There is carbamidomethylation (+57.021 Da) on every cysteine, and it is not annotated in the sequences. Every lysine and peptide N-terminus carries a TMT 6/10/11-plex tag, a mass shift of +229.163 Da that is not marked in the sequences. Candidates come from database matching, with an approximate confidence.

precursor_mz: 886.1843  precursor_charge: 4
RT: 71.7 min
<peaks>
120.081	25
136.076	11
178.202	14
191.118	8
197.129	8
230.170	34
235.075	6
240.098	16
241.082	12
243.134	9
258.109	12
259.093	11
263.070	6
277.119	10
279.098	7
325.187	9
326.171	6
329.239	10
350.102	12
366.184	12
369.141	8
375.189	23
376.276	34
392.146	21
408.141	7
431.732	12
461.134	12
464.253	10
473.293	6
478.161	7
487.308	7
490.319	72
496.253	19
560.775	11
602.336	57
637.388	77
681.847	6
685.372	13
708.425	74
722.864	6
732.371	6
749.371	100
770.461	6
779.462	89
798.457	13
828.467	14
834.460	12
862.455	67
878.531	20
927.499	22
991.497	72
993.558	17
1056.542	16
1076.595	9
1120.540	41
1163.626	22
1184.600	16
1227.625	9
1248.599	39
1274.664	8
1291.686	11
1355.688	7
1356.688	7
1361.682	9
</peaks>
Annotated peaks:
* 120.081 = Imm-F
* 136.076 = Imm-Y
* 230.170 = whole tag
* 235.075 = internal SM(ox)
* 240.098 = internal EQ-H2O
* 241.082 = internal EE-H2O
* 243.134 = internal LE
* 258.109 = internal EQ
* 259.093 = internal EE
* 263.070 = internal DM(ox)
* 277.119 = internal FE
* 279.098 = internal DY
* 329.239 = b1
* 350.102 = internal SM(ox)D
* 376.276 = y1
* 392.146 = internal FED
* 408.141 = internal EDY
* 473.293 = y2-NH3
* 478.161 = internal QSM(ox)D
* 487.308 = b3
* 490.319 = y2
* 602.336 = b4
* 637.388 = y3
* 685.372 = b5-CH4SO
* 708.425 = y4
* 749.371 = b5
* 779.462 = y5
* 798.457 = b6-CH4SO
* 834.460 = a6
* 862.455 = b6
* 878.531 = y6
* 927.499 = b7-CH4SO
* 991.497 = b7
* 993.558 = y7
* 1056.542 = b8-CH4SO
* 1076.595 = y8-CH4SO
* 1120.540 = b8
* 1163.626 = y9-CH4SO
* 1184.600 = b9-CH4SO
* 1227.625 = y9
* 1248.599 = b9
* 1291.686 = y10-CH4SO
* 1355.688 = y10
* 1356.688 = y10 M+1
* 1361.682 = b10
Proposed peptide: VGTDM(ox)LEEQITAFEDYVQSM(ox)DVAAFNK
Conf.: 0.99
Mods: oxidation on M5 and oxidation on M20
Monoisotopic mass: 3540.7046 Da
Error: +1.0 ppm
Cleavages seen: 18 of 26
Observed mass: 3540.708 Da

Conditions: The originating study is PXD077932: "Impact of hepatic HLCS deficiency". Organism(s): Mus musculus. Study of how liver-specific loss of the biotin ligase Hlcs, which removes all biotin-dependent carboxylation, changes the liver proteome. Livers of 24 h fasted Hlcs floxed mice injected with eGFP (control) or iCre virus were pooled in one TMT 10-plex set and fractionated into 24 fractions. The peptides come from proteins digested with trypsin. Instrument and fragmentation method: Orbitrap Fusion Lumos, HCD.